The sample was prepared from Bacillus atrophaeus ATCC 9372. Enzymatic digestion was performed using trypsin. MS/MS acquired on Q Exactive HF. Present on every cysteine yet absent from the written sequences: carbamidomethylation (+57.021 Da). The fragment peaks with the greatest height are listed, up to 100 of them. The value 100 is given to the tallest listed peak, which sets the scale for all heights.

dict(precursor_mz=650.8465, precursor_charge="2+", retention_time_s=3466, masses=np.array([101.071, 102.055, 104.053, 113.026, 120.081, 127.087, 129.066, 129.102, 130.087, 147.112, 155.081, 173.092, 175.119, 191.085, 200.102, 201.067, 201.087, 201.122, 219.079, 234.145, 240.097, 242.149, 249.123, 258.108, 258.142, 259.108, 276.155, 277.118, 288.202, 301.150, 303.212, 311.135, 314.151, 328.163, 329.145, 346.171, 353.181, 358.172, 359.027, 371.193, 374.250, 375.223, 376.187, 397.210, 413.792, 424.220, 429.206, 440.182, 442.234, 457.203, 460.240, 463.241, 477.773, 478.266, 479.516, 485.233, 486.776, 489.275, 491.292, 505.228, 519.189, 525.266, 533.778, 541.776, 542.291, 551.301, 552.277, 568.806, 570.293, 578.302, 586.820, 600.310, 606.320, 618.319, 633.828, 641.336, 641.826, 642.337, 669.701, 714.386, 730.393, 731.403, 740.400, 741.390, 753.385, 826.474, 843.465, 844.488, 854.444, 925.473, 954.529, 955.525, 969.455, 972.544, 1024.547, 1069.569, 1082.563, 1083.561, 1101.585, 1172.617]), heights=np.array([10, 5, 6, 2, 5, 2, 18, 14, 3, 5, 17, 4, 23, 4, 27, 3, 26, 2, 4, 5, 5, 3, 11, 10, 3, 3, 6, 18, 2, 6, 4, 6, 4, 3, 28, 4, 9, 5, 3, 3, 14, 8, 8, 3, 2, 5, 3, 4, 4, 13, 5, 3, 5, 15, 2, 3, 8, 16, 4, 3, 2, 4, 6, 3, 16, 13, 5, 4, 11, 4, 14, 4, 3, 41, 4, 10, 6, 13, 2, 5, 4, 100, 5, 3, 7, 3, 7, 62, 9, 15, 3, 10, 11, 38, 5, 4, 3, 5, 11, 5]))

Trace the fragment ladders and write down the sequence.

Converting the precursor at m/z 650.8465 (2+) to neutral mass gives 1299.678 Da.

y-ion ladder, read starting at the C-terminus, from H2O plus a proton (19.018):
y1 175.119: +156.101 = R
y2 303.212: +128.093 = K
y3 374.250: +71.038 = A
y4 489.275: +115.025 = D
y5 618.319: +129.044 = E
y6 731.403: +113.084 = L/I
y7 844.488: +113.085 = L/I
y8 972.544: +128.056 = Q
y9 1101.585: +129.041 = E
y10 1172.617: +71.032 = A
Gap from the last y ion to MH+: 128.07 = a gap that fits Q, or A + G (order open)

In the b series, reading runs from the N-terminus and begins at a proton (1.007):
b 129.066: +128.059 = a gap that fits Q, or A + G (order open)
b 200.102: +71.036 = A
b 329.145: +129.043 = E
b 457.203: +128.058 = Q

Together the steps give <gap 128.059>AEQLLEDAKR, with each open stretch written as its mass. Each L may be isoleucine.

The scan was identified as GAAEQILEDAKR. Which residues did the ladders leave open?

128.059 = GA (calculated 128.059)
Total: 1299.678 Da calculated, 1299.678 Da from the precursor.

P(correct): 0.99
Peak annotations: 101.071 is a2; 102.055 is imm(E); 129.066 is b2; 173.092 is internal-AE-CO; 175.119 is y1; 200.102 is b3; 201.087 is internal-AE; 240.097 is internal-EQ-H2O; 242.149 is internal-QI; 258.108 is internal-EQ; 301.150 is a4; 303.212 is y2; 311.135 is b4-H2O; 329.145 is b4; 353.181 is internal-EQI-H2O; 371.193 is internal-EQI; 374.250 is y3; 429.206 is a5; 457.203 is b5; 477.773 is y8-H2O++; 478.266 is y8-NH3++; 486.776 is y8++; 489.275 is y4; 542.291 is y9-H2O++; 551.301 is y9++; 552.277 is b6-H2O; 578.302 is y10-NH3++; 586.820 is y10++; 600.310 is y5-H2O; 618.319 is y5; 642.337 is prec-NH3++; 731.403 is y6; 826.474 is y7-H2O; 844.488 is y7; 954.529 is y8-H2O; 955.525 is y8-NH3; 972.544 is y8; 1101.585 is y9; 1172.617 is y10